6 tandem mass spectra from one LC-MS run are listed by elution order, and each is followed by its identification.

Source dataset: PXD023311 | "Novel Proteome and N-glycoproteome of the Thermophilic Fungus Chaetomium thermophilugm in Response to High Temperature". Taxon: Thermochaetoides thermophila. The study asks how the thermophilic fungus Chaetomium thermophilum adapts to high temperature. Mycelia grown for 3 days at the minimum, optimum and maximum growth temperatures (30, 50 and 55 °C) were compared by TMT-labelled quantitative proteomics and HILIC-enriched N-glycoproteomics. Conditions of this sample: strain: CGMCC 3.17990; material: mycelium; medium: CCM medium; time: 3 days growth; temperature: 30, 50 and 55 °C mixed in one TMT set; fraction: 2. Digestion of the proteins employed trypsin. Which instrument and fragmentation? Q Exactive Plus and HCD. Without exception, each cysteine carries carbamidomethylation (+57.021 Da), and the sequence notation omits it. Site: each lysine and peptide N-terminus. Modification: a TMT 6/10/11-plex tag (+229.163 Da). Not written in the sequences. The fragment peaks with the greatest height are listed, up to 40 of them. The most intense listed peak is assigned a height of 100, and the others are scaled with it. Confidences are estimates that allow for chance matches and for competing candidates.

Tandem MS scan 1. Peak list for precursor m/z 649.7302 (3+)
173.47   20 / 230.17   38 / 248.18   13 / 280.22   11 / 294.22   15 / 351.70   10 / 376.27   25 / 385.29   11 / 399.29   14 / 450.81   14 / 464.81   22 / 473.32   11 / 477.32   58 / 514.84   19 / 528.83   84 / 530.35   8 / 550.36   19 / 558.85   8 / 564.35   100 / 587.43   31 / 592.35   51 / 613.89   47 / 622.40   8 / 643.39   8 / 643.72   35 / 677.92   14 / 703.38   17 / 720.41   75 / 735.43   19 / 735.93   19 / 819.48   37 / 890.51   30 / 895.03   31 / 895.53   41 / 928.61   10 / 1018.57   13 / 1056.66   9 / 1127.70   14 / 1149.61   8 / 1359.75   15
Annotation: 564.35 -> b(6)^2 | 528.83 -> b(5)^2 | 720.41 -> y(4) | 477.32 -> y(2) | 592.35 -> y(3) | 613.89 -> b(7)^2 | 230.17 -> intact tag | 819.48 -> y(5) | 643.72 -> precursor-NH3^3 | 587.43 -> b(1) | 890.51 -> y(6) | 376.27 -> y(1) | 464.81 -> b(4)^2 | 735.93 -> b(9)^2 isotope | 735.43 -> b(9)^2 | 703.38 -> y(4)-NH3 | 1359.75 -> y(10) | 294.22 -> b(1)^2 | 1127.70 -> b(6) | 677.92 -> b(8)^2 | 399.29 -> b(3)^2 | 1018.57 -> y(7) | 928.61 -> b(4) | 351.70 -> y(4)-H2O^2 | 1056.66 -> b(5) | 643.39 -> precursor-H2O^3 | 1149.61 -> y(8)
Best hit: KPLMQAVQDTK at M+1 (firm)

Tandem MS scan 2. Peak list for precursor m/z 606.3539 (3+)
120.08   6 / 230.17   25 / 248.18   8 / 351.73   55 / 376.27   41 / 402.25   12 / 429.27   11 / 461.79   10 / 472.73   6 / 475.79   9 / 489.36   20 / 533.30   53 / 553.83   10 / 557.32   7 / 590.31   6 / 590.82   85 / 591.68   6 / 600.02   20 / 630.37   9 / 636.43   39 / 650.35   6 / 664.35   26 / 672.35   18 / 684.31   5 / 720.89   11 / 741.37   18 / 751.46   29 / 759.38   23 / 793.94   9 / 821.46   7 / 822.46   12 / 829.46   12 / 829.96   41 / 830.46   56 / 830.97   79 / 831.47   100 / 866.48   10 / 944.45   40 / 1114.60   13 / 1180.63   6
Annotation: 590.82 -> b(6)^2 | 351.73 -> b(2)^2 | 533.30 -> b(5)^2 | 376.27 -> y(1) | 636.43 -> y(3) | 751.46 -> y(4) | 664.35 -> b(7)^2 | 230.17 -> intact tag | 489.36 -> y(2) | 600.02 -> precursor-H2O^3 | 1114.60 -> y(7) | 402.25 -> b(3)^2 | 720.89 -> b(8)^2 | 866.48 -> y(5) | 475.79 -> b(4)^2 | 1180.63 -> b(6) | 120.08 -> immonium F
Best hit: KDTFDDFIK at M+1 (firm)

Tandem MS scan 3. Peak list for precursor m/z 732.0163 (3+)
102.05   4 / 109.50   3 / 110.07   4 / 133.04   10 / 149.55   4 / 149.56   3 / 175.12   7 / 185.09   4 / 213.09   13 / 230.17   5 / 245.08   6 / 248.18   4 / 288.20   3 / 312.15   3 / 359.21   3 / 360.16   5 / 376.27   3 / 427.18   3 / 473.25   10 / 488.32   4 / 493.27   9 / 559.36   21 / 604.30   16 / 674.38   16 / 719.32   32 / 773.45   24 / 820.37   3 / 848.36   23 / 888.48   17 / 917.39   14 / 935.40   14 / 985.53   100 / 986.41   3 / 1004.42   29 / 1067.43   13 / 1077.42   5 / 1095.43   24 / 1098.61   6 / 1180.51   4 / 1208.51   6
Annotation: 985.53 -> y(9) | 719.32 -> b(4) | 773.45 -> y(7) | 1095.43 -> b(7) | 848.36 -> b(5) | 559.36 -> y(5) | 888.48 -> y(8) | 674.38 -> y(6) | 604.30 -> b(3) | 935.40 -> b(6) | 917.39 -> b(6)-H2O | 1067.43 -> a(7) | 213.09 -> internal PD | 133.04 -> immonium C(cam) | 473.25 -> b(2) | 493.27 -> y(9)^2 | 175.12 -> y(1) | 1098.61 -> y(10) | 1208.51 -> b(8) | 245.08 -> internal DE | 1077.42 -> b(7)-H2O | 230.17 -> intact tag | 1180.51 -> a(8) | 102.05 -> immonium E | 488.32 -> y(4) | 185.09 -> internal PD-CO | 427.18 -> internal PDVD | 312.15 -> internal PDV | 288.20 -> y(2) | 820.37 -> a(5) | 359.21 -> b(1)
Best hit: ENMDESCLPDVDATVLR at M+1 (firm)

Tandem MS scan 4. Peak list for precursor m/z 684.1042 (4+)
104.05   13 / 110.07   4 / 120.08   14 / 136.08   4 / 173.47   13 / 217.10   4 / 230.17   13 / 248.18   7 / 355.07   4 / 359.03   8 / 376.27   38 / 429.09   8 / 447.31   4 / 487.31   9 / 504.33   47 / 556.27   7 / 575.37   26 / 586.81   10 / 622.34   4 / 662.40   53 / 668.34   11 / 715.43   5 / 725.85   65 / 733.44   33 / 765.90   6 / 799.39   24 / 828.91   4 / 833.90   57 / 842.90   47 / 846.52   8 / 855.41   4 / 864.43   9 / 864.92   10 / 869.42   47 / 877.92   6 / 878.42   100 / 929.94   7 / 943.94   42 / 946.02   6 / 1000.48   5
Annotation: 878.42 -> b(13)^2 | 725.85 -> b(10)^2 | 833.90 -> b(12)-H2O^2 | 662.40 -> y(4) | 869.42 -> b(13)-H2O^2 | 842.90 -> b(12)^2 | 504.33 -> y(2) | 943.94 -> b(14)^2 | 376.27 -> y(1) | 733.44 -> y(5) | 575.37 -> y(3) | 799.39 -> b(11)^2 | 120.08 -> immonium F | 230.17 -> intact tag | 104.05 -> immonium M | 668.34 -> b(9)^2 | 864.92 -> y(14)-H2O^2 | 586.81 -> b(8)^2 | 487.31 -> y(2)-NH3 | 846.52 -> y(6) | 1000.48 -> b(15)^2 | 715.43 -> y(5)-H2O | 136.08 -> immonium Y
Best hit: LREEQTGEYDFSAMLASAQK at M+1 (firm)

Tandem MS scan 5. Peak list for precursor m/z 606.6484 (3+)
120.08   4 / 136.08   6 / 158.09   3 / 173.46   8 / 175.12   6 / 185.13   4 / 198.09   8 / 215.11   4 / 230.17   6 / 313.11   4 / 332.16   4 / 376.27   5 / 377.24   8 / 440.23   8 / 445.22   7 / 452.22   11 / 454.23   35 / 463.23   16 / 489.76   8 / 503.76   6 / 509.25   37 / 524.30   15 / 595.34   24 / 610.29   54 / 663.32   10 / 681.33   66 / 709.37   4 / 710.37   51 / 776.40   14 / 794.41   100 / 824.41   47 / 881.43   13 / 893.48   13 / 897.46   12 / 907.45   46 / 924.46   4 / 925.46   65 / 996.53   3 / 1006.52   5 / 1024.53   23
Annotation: 794.41 -> y(8) | 681.33 -> y(7) | 925.46 -> b(6) | 610.29 -> y(6) | 710.37 -> b(4) | 824.41 -> b(5) | 907.45 -> b(6)-H2O | 509.25 -> y(5) | 595.34 -> b(3) | 1024.53 -> b(7) | 524.30 -> b(2) | 776.40 -> y(8)-H2O | 893.48 -> y(9) | 897.46 -> a(6) | 452.22 -> y(4) | 663.32 -> y(7)-H2O | 377.24 -> b(1) | 175.12 -> y(1) | 136.08 -> immonium Y | 230.17 -> intact tag | 1006.52 -> b(7)-H2O | 215.11 -> y(2)-NH3 | 332.16 -> y(7)-H2O^2 | 120.08 -> immonium F | 185.13 -> internal LA | 158.09 -> y(1)-NH3 | 996.53 -> a(7)
Best hit: FFAN[Deamidated]NTVLATGGYGR (good)

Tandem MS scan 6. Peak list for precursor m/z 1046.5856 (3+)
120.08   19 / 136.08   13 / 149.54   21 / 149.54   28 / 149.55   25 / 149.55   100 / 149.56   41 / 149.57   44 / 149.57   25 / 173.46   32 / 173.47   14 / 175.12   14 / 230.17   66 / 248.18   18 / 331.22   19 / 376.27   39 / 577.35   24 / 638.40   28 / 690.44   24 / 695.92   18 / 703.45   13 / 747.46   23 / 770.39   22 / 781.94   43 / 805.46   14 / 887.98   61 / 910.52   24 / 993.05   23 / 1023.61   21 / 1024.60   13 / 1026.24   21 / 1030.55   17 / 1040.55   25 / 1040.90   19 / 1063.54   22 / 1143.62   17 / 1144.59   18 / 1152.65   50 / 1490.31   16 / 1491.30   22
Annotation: 230.17 -> intact tag | 887.98 -> y(13)^2 | 1152.65 -> b(8) | 781.94 -> y(11)^2 | 376.27 -> y(1) | 638.40 -> y(8)^2 | 910.52 -> b(6) | 690.44 -> b(4) | 577.35 -> b(3) | 747.46 -> b(5) | 993.05 -> y(15)^2 | 1023.61 -> b(7) | 120.08 -> immonium F | 695.92 -> y(9)^2 | 805.46 -> y(6) | 136.08 -> immonium Y
Best hit: FSLIGYLEPIPDGDDLKGEVGSK at M+1 (firm)